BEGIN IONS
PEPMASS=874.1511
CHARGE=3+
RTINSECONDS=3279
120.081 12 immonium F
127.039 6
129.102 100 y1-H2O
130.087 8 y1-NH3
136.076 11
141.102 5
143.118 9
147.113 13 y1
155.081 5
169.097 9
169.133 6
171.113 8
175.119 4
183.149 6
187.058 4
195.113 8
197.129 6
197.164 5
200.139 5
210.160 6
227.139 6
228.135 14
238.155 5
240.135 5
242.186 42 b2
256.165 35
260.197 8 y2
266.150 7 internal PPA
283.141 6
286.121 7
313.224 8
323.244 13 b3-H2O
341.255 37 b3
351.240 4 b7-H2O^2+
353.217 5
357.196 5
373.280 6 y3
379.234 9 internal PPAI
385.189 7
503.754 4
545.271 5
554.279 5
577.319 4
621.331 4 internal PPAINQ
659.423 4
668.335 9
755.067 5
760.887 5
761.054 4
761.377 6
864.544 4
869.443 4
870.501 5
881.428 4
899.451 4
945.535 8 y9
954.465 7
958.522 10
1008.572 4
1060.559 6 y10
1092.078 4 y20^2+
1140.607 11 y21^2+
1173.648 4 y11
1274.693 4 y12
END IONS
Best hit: LKVPPAINQFTHTLDANTSAQLLK (probable, 90%)
Calculated mass: 2619.4384 Da
Precursor error: -2.7 ppm
Matched intensity: 50%
Backbone bonds with an ion: 10 of 23
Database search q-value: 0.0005

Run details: The peptides result from digestion with trypsin. Fragmentation: HCD; instrument: Q Exactive.